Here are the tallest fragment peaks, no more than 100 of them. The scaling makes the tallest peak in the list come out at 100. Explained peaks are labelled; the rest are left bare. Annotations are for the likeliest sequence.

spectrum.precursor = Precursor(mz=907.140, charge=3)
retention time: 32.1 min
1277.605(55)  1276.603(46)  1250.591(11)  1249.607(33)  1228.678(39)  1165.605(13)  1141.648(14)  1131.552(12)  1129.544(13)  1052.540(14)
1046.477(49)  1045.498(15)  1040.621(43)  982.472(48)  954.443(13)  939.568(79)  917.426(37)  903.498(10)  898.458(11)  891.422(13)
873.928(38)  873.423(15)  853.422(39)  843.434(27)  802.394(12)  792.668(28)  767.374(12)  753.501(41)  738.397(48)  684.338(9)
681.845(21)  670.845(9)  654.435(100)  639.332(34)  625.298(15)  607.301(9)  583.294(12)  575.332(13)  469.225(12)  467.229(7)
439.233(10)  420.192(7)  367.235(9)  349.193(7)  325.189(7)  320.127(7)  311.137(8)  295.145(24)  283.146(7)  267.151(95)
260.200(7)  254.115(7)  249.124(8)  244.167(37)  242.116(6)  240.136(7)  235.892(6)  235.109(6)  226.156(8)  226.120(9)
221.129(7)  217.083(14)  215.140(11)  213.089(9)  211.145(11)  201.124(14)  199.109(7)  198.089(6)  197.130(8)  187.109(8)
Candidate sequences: not identified
Measured neutral mass: 2718.398 Da

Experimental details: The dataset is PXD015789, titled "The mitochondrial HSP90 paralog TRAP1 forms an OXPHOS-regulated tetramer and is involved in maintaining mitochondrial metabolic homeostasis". Derived from Homo sapiens. Conditions of this sample: strain: HEK293T; material: mitochondrial lysate pull-down; treatment: bait: TRAP1 wild type. Digested with trypsin. Data were collected with HCD fragmentation on Q Exactive.